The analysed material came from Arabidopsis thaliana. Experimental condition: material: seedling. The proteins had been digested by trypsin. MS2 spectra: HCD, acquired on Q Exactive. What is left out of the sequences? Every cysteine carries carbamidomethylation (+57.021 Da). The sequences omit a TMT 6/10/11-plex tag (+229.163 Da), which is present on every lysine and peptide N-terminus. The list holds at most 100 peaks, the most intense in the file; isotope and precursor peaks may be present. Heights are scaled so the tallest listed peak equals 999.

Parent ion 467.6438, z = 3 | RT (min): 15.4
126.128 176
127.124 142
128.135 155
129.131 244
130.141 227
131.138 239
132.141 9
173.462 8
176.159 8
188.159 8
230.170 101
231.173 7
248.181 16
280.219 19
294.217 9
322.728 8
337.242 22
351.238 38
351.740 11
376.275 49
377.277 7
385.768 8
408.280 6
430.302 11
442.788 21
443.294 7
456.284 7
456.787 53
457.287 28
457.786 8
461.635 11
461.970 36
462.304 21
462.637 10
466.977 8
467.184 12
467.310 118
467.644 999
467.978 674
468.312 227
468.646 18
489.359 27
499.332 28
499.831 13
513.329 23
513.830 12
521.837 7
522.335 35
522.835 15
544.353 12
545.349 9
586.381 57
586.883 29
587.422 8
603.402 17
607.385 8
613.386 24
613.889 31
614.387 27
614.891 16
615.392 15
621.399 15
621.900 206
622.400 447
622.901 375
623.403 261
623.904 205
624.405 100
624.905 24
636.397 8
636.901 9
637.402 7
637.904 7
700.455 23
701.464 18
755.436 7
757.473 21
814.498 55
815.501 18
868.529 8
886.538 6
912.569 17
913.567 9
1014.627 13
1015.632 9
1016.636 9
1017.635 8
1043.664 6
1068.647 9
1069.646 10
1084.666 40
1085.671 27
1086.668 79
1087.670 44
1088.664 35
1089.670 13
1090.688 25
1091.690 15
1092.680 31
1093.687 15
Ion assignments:
reporter ion: 126.128
reporter ion: 127.124
reporter ion: 128.135
reporter ion: 129.131
reporter ion: 130.141
reporter ion: 131.138
reporter ion iso1: 132.141
cleaved tag: 230.170
cleaved tag iso1: 231.173
b1++: 294.217
b2++: 322.728
b3++: 351.238
b3++ iso1: 351.740
y1+: 376.275
y1+ iso1: 377.277
b5++: 456.787
b5++ iso1: 457.287
b5++ iso2: 457.786
prec-NH3+++: 461.970
prec-NH3+++ iso1: 462.304
prec-NH3+++ iso2: 462.637
prec+++: 467.644
prec+++ iso1: 467.978
prec+++ iso2: 468.312
prec+++ iso3: 468.646
y2+: 489.359
b6++: 513.329
b6++ iso1: 513.830
y3-NH3+: 586.381
b1+: 587.422
y3+: 603.402
y4+: 700.455
y4+ iso1: 701.464
y5+: 757.473
y6+: 814.498
y6+ iso1: 815.501
b5+: 912.569
b5+ iso1: 913.567
Rank 1: KGGPNLK
Conf.: secure, 99%
Modifications: only the fixed ones; Formula: C55[13C]12H116N13[15N]3O15; Monoisotopic mass: 1399.9120 Da; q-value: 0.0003; Observed mass: 1399.910 Da; Stretches of unproven order: none